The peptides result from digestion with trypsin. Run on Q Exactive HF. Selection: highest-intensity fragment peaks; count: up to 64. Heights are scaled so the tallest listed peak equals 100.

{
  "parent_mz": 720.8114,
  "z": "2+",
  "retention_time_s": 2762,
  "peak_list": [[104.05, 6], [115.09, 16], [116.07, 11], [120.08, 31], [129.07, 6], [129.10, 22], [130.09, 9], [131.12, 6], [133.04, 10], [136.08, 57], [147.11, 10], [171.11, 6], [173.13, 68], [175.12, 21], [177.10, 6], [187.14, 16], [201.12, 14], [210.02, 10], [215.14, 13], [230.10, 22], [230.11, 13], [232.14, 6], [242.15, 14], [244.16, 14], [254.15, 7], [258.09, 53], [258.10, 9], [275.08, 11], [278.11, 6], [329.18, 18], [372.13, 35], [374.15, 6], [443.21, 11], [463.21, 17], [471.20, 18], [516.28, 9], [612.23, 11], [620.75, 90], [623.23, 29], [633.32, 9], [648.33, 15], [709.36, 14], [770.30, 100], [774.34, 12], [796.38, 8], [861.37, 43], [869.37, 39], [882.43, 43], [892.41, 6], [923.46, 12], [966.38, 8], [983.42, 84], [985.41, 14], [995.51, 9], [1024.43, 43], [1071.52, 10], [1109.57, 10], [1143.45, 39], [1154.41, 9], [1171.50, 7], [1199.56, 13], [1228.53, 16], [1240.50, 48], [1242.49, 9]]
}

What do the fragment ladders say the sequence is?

The precursor, m/z 720.8114 with charge state 2+, has neutral mass 1439.608 Da.

y series, C-terminal residue first, counted from water plus a proton (19.018):
y1 175.12: +156.10 = R
y2 232.14: +57.02 = G
y4 463.21: +231.07 = a gap that may be A + C(+57.02) (this step gives no order)
y5 623.23: +160.02 = C(+57.02)
y6 770.30: +147.07 = F
y7 869.37: +99.07 = V
y8 983.42: +114.05 = N
y9 1143.45: +160.03 = C(+57.02)
y10 1240.50: +97.05 = P
The gap from the last y ion to the whole peptide (MH+) is 200.12, which corresponds to a gap that may be L/I + S, or T + V (this step gives no order)

Combined: <200.12>PC(+57.02)NVFC(+57.02)<231.07>GR. These steps give only the mass of each gap.

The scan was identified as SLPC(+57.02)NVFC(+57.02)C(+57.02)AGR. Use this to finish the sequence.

SL accounts for the 200.12 gap (calc. 200.116).
C(+57.02)A accounts for the 231.07 gap (calc. 231.068).
The whole peptide comes to 1439.611 Da, against 1439.608 measured.

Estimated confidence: 99%
Peak labels:
  770.30 y6
  620.75 y10²⁺
  983.42 y8
  173.13 a2
  258.09 int. PC(+57.02)
  1240.50 y10
  869.37 y7
  1143.45 y9
  372.13 int. PC(+57.02)N
  120.08 imm F
  623.23 y5
  230.10 int. PC(+57.02)-CO
  175.12 y1
  471.20 int. PC(+57.02)NV
  463.21 y4
  201.12 b2
  612.23 y10-NH3²⁺
  275.08 int. C(+57.02)N
  133.04 imm C(cam)
  966.38 y8-NH3
  129.07 int. AG
  232.14 y2
  374.15 int. C(+57.02)NV